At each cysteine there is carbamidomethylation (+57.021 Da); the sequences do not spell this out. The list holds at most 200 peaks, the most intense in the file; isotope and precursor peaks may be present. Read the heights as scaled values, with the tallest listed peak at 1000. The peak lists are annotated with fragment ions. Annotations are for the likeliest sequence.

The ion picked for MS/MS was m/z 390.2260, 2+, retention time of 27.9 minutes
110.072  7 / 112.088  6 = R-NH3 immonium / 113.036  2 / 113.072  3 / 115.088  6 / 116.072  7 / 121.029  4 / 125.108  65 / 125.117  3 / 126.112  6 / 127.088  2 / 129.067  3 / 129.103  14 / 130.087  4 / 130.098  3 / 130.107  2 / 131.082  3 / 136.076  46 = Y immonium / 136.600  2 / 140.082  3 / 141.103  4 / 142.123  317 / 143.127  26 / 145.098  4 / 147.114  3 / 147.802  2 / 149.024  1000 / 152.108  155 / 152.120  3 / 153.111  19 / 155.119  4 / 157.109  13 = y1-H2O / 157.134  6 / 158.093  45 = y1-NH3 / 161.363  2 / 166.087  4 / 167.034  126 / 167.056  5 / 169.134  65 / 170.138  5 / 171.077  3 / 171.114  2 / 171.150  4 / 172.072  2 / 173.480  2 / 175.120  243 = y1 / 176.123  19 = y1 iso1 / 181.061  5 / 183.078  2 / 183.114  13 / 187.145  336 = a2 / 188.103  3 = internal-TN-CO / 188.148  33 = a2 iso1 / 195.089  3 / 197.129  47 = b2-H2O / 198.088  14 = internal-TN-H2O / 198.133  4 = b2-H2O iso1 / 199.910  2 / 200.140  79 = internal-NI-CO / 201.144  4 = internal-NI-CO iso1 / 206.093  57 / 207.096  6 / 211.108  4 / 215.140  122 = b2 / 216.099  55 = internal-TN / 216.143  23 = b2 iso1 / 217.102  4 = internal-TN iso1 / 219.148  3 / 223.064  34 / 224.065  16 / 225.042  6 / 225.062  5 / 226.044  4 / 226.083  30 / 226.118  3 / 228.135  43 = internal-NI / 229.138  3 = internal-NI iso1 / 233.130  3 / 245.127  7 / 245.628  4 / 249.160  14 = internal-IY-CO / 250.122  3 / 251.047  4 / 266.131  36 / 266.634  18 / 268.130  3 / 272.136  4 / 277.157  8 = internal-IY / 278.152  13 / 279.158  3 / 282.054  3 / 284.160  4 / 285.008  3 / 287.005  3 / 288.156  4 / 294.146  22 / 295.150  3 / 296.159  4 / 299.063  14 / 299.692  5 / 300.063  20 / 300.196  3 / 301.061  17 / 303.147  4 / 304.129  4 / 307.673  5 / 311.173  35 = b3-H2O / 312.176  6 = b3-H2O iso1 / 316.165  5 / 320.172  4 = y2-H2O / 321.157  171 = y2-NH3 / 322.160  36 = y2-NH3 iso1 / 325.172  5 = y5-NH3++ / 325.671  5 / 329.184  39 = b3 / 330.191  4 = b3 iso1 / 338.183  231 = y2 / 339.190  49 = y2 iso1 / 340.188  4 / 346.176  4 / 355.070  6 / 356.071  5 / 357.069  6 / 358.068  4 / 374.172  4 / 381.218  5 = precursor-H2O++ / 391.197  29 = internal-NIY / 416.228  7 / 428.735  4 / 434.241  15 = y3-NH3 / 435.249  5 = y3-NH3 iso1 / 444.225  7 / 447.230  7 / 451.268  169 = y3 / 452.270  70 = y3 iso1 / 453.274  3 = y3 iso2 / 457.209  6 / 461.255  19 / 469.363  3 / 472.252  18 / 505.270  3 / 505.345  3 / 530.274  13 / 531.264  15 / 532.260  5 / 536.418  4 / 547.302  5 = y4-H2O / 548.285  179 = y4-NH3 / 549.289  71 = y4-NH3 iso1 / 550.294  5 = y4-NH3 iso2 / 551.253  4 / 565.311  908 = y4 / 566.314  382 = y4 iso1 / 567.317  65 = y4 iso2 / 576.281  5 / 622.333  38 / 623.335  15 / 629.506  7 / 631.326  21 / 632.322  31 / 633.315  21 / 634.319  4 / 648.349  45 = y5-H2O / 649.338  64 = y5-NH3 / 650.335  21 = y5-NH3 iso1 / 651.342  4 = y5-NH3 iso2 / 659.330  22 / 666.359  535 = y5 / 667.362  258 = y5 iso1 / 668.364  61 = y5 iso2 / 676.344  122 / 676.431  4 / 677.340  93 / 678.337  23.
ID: LTNIYR (prob. 99%)
Precursor mass error: +4.8 ppm
Intensity explained: 62%
From protein: Protein FAM78A (FAM78A, Q5JUQ0)
Position in protein: 180-185
Organism: Homo sapiens
Measured neutral mass: 778.437 Da
Order not shown by the fragments: none

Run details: Organism(s): Homo sapiens. Proteolytic enzyme: trypsin. Fragmentation was done with HCD.